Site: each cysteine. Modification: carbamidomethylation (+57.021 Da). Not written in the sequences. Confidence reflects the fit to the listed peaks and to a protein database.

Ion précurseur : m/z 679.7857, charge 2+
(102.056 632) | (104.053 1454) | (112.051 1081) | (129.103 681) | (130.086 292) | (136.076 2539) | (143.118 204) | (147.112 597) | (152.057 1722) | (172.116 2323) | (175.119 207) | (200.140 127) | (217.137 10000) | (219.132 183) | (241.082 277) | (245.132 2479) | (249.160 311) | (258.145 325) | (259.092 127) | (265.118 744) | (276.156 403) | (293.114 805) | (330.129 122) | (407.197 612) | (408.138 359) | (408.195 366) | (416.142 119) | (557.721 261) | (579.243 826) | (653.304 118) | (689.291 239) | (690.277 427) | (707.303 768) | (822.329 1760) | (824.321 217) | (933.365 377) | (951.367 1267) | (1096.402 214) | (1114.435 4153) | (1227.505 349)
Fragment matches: 147.112 -> y(1); 276.156 -> y(2); 407.197 -> y(3); 579.243 -> y(5); 707.303 -> y(6); 822.329 -> y(7); 951.367 -> y(8); 1114.435 -> y(9); 557.721 -> y(9)^2; 245.132 -> b(2); 408.195 -> b(3); 129.103 -> y(1)-H2O; 130.086 -> y(1)-NH3; 258.145 -> y(2)-H2O; 689.291 -> y(6)-H2O; 690.277 -> y(6)-NH3; 933.365 -> y(8)-H2O; 217.137 -> a(2); 265.118 -> internal YE-CO; 293.114 -> internal YE; 408.138 -> internal YED; 416.142 -> internal DQGD; 102.056 -> immonium E; 104.053 -> immonium M; 136.076 -> immonium Y
Best match: MIYEDQGDMEK
Assignment confidence: very strong, 99%
Lower-ranked matches: none found
Monoisotopic mass: 1357.5530 Da; Precursor error: +2.8 ppm; From protein: General transcription factor 3C polypeptide 3 (GTF3C3, Q9Y5Q9); Residues: 191-201; Protein's organism: Homo sapiens; Order taken from the database: M1-I2, G7-D8

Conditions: Source organism: Homo sapiens. Conditions of this sample: material: peripheral blood mononuclear cell nuclear extract; treatment: none (nuclear proteome); extract: nuclear extract, FASP digest; method: label-free, SAX fractionation; fraction: SAX pH 3. Fragmented using HCD.